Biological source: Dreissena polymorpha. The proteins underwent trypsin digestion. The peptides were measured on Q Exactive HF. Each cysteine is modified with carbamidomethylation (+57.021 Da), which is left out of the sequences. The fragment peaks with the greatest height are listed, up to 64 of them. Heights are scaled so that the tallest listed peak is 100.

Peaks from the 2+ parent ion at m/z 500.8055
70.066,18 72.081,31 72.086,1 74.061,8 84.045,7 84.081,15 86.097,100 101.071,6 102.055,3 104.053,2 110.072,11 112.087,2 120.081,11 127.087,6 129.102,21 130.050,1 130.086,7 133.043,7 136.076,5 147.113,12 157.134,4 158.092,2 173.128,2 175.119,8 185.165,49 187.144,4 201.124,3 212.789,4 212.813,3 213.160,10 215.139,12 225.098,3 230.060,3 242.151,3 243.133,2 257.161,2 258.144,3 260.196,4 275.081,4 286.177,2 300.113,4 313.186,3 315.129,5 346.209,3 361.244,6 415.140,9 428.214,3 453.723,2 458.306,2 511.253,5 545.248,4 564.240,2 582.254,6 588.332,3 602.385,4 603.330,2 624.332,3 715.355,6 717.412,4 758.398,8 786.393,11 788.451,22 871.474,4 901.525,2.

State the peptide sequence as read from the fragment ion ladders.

With m/z 500.8055 and charge 2+, the precursor has a neutral mass of 999.596 Da.

y-ion series, C-terminus onward, starting at 19.018 (water plus a proton):
y1 147.113: +128.095 = K
y2 260.196: +113.083 = L/I
y3 361.244: +101.048 = T
y5 602.385: +241.141 = possibly L/I + Q
y6 717.412: +115.027 = D
y7 788.451: +71.039 = A
y8 901.525: +113.074 = L/I
Delta mass, final y ion to intact peptide (MH+): 99.08 = V

Result: VLAD<241.141>TLK, incomplete where a mass is shown. Read L as L or I.

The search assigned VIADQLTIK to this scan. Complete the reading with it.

241.141: QL, 241.143 by calculation
The peptide's calculated mass is 999.596 Da.

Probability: 0.99
Peak identities: 72.081 Imm-V, 74.061 Imm-T, 84.045 Imm-Q-NH3, 84.081 Imm-K-NH3, 86.097 Imm-L/I, 101.071 Imm-Q, 129.102 y1-H2O, 130.086 y1-NH3, 147.113 y1, 185.165 a2, 187.144 int(LT-CO), 213.160 b2, 215.139 int(LT), 242.151 int(QL), 260.196 y2, 315.129 int(ADQ), 361.244 y3, 428.214 int(IADQ), 602.385 y5, 717.412 y6, 788.451 y7, 901.525 y8